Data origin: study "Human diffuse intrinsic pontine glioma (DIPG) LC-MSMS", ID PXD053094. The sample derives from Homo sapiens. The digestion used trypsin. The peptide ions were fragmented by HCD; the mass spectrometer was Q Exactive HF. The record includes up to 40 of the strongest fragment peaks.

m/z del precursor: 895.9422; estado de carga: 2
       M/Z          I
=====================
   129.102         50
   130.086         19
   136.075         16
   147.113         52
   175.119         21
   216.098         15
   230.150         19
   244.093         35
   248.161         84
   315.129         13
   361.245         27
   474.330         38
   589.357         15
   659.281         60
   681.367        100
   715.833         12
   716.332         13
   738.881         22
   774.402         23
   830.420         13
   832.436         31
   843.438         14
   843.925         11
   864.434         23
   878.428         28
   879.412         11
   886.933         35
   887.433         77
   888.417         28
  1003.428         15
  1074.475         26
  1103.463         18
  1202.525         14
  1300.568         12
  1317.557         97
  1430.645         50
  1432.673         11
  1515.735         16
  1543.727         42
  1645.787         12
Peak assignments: 147.113 (y1), 248.161 (y2), 361.245 (y3), 474.330 (y4), 589.357 (y5), 681.367 (y12++), 738.881 (y13++), 774.402 (y14++), 244.093 (b2), 315.129 (b3), 1103.463 (b10), 1202.525 (b11), 1317.557 (b12), 659.281 (b12++), 1430.645 (b13), 1543.727 (b14), 129.102 (y1-H2O), 130.086 (y1-NH3), 230.150 (y2-H2O), 216.098 (a2), 1515.735 (a14), 886.933 (parent-H2O++), 887.433 (parent-NH3++)
Assignment: NEAN[Deamidated]GRETTEVDLLTK (0.95)
Elemental formula: C73H123N21O31 | Calculated mass: 1789.8694 Da | Bonds covered: 9 of 15 | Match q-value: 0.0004 | Observed mass: 1789.870 Da